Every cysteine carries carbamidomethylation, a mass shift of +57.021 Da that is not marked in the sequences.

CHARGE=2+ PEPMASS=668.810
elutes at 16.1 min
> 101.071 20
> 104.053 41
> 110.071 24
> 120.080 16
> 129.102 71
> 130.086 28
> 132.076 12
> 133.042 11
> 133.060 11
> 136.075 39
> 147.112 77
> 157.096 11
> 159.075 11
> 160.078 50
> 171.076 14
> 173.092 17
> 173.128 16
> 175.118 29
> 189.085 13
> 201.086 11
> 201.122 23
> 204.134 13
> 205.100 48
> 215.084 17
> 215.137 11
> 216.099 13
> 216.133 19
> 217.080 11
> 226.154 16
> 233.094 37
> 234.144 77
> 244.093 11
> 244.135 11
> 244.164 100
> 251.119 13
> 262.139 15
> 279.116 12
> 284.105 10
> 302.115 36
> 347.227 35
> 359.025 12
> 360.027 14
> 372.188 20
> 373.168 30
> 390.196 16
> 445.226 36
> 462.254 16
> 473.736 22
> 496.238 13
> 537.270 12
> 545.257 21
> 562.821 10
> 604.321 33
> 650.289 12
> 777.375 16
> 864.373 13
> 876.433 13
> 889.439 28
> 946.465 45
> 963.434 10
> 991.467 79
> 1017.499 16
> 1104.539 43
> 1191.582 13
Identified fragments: 147.112 [y(1) +K], 244.164 [y(2) +P], 889.439 [y(8)], 445.226 [y(8)++], 946.465 [y(9) +G], 473.736 [y(9)++], 1017.499 [y(10) +A], 1104.539 [y(11) +S], 233.094 [b(2) +MT], 129.102 [y(1)-H2O], 130.086 [y(1)-NH3], 226.154 [y(2)-H2O], 215.084 [b(2)-H2O], 302.115 [b(3)-H2O], 205.100 [a(2)], 216.099 [int(SAG)], 104.053 [M immonium], 133.042 [C(cam) immonium]
Putative peptide: MTSAGPCTSSIPK - 90%
Modifications: only the fixed ones
Calculated mass: 1335.6163 Da
Bond coverage: 6 of 12
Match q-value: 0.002
Neutral mass: 1335.605 Da
Specificity: one end was not made by the enzyme
Order not shown by the fragments: M1-T2, P6-I11

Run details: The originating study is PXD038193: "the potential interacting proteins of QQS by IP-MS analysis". In terms of species, the sample is from Arabidopsis thaliana. Sample details: material: anthers; time: flower stage 12-15; genotype: wild type; extract: anti-FLAG immunoprecipitation. Digestion was done with trypsin. Which instrument and fragmentation? LTQ and HCD.